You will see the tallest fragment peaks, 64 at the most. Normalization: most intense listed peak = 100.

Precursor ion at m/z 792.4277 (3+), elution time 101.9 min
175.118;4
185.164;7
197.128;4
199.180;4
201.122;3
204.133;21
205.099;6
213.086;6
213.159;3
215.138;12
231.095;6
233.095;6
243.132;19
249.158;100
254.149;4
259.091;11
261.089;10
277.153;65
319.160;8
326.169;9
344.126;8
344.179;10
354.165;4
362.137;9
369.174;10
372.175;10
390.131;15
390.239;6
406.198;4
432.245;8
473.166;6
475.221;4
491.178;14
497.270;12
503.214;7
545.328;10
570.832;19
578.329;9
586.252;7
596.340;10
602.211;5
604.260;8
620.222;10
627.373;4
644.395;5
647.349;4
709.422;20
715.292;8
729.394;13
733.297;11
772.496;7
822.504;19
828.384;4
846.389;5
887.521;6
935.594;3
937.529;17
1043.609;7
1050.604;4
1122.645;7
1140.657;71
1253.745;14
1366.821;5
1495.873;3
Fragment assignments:
y2 +GK 204.133
y3 +D 319.160
y4 +L 432.245
y5 +I 545.328
y6 +V 644.395
y7 +K 772.496
y8 +D 887.521
y10 +GV 1043.609
y11 +P 1140.657
y11++ 570.832
y12 +L 1253.745
y12++ 627.373
y13 +I 1366.821
y14 +E 1495.873
b2 +IY 277.153
b3 +I 390.239
y11-H2O 1122.645
a2 249.158
int. VI-CO 185.164
int. TM-CO 205.099
int. ET-H2O 213.086
int. VI 213.159
int. IE-CO 215.138
int. ET 231.095
int. TM 233.095
int. IE 243.132
int. PGV 254.149
int. EE 259.091
int. ME 261.089
int. IET-H2O 326.169
int. ETM-H2O 344.126
int. IET 344.179
int. EEI-H2O 354.165
int. ETM 362.137
int. PGVD 369.174
int. EEI 372.175
int. MEE 390.131
int. YIE 406.198
int. IETM 475.221
int. ETME 491.178
int. PGVDK 497.270
int. MEEI 503.214
int. PGVDKV 596.340
Proposed sequence: IYIETMEEILPGVDKVILDGK
How sure: 0.99
Modifications: none | Molecular formula: C108H179N23O34S | Mass error: -3.9 ppm | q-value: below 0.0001 | From protein: Protein HflK (hflK, A0A0K2GI56) | Position in protein: 296-316 | Protein's organism: Nitrospira moscoviensis | Precursor neutral mass: 2374.261 Da

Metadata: Sample species: Nitrospira moscoviensis. Sample details: run type: fraction series; strain: M-1; genome: NZ_CP011801.1; material: cells; medium: NOB mineral salts medium with nitrite; setting: membrane bioreactor, steady state; extract: soluble protein fraction, high pH reversed-phase fractionated; fraction: high pH fraction 6. Digestion of the proteins employed trypsin. The mass spectrometer was Q Exactive.